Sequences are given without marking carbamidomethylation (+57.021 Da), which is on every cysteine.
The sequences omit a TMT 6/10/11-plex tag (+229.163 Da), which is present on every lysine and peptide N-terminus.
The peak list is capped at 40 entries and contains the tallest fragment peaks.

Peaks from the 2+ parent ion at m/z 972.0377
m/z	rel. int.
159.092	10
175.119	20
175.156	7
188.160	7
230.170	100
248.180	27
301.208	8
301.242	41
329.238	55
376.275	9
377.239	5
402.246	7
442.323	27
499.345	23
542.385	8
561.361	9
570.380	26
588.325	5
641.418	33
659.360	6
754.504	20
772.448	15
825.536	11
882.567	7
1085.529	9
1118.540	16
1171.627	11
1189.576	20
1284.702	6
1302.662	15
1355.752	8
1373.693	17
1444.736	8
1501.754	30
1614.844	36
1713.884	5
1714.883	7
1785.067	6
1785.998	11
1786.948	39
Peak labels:
175.12  y1
402.25  y4
588.33  y5
659.36  y6
772.45  y7
1118.54  y10
1189.58  y11
1302.66  y12
1373.69  y13
1444.74  y14
1501.75  y15
1614.84  y16
329.24  b1
442.32  b2
499.35  b3
570.38  b4
641.42  b5
754.50  b6
825.54  b7
882.57  b8
1171.63  b10
1284.70  b11
1355.75  b12
301.24  a1
542.39  a4
159.09  immonium W
230.17  whole tag
Interpretation: VLGAALAGCELAWGVAR
How sure: high, 99%
PTMs: only the fixed ones
Calculated mass: 1942.0661 Da
Precursor error: -2.7 ppm
Share of listed intensity explained: 80%
Bond coverage: 13 of 16
Protein match: Perilipin-1 (PLIN1, O60240)
Residues: 142-158
Order taken from the database: C9-E10, G14-A16

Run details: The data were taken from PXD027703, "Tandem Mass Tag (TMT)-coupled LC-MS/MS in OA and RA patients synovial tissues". The sample comes from Homo sapiens. The proteins had been digested by trypsin. Acquisition details: instrument Q Exactive, fragmentation HCD.